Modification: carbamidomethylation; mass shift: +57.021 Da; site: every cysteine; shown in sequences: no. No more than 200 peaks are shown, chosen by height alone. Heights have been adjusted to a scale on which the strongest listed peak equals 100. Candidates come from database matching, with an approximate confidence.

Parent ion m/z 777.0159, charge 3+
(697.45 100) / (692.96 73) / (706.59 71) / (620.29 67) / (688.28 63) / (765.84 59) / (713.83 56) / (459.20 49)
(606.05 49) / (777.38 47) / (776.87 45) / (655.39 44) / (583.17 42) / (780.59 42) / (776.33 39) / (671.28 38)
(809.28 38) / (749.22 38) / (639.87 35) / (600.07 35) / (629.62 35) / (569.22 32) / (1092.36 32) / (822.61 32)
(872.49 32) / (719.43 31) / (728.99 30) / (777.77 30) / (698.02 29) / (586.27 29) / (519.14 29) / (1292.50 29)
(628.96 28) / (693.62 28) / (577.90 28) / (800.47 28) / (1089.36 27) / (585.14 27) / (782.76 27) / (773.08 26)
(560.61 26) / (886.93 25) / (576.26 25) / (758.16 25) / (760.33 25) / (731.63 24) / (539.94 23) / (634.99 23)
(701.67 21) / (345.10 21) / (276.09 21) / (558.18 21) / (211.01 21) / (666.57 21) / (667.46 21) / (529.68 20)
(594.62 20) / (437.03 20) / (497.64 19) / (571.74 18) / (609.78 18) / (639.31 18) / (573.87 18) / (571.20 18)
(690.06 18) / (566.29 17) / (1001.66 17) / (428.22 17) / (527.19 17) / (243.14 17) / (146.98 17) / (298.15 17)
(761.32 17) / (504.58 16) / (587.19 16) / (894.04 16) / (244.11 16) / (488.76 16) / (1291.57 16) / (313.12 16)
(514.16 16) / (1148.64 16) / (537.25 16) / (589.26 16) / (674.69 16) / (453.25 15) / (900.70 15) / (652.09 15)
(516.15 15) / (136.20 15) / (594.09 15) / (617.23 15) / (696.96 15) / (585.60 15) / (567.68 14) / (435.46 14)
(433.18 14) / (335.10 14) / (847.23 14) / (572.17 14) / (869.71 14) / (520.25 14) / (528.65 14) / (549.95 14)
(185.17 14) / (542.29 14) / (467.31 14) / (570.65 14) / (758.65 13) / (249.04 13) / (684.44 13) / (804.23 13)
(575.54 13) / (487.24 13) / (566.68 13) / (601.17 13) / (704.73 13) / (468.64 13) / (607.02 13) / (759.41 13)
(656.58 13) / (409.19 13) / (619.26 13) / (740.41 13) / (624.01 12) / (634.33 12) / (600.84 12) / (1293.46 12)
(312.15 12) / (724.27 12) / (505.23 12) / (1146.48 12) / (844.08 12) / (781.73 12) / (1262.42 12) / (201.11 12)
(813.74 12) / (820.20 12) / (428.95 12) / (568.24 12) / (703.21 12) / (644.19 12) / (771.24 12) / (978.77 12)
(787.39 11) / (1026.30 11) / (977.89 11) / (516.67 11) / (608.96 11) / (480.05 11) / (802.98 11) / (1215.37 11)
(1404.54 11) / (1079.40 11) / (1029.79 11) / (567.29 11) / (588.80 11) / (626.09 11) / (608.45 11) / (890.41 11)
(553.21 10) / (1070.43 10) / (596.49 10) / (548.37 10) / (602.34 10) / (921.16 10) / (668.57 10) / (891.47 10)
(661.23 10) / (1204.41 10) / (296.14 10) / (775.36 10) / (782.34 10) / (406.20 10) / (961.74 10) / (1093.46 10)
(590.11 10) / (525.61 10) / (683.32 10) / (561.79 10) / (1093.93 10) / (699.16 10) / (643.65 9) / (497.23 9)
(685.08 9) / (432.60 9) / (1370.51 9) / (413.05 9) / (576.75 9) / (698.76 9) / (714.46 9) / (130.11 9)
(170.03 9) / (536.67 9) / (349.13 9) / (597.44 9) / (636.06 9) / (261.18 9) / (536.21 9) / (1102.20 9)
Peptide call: IYPISSEAM[Oxidation]TQDENQM[Oxidation]PTNK
Probability correct: 0.90
Modified residues: oxidation on M9 and oxidation on M16
Chemical formula: C96H153N25O38S2
Calculated monoisotopic mass: 2328.0250 Da
Cleavages seen: 6 of 19
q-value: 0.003
From protein: Single-strand binding protein/Primosomal replication protein n (Tery_3185, Q10ZL4)
Protein positions: 96-115
Organism: Trichodesmium erythraeum
Interpreted peaks: 146.98 -> y1, 261.18 -> y2, 459.20 -> y4, 606.05 -> y5, 1092.36 -> y9, 487.24 -> b4, 619.26 -> b11 2+, 661.23 -> b6 or y11 2+, 607.02 -> y5 isotope, 1093.46 -> y9 isotope

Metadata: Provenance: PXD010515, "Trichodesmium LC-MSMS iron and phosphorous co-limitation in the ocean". Source species: Trichodesmium erythraeum IMS101. The sample: strain: IMS101. Protein cleavage by trypsin. MS instrument: Orbitrap Fusion. MS2 resolution: low (0.5 m/z tolerance).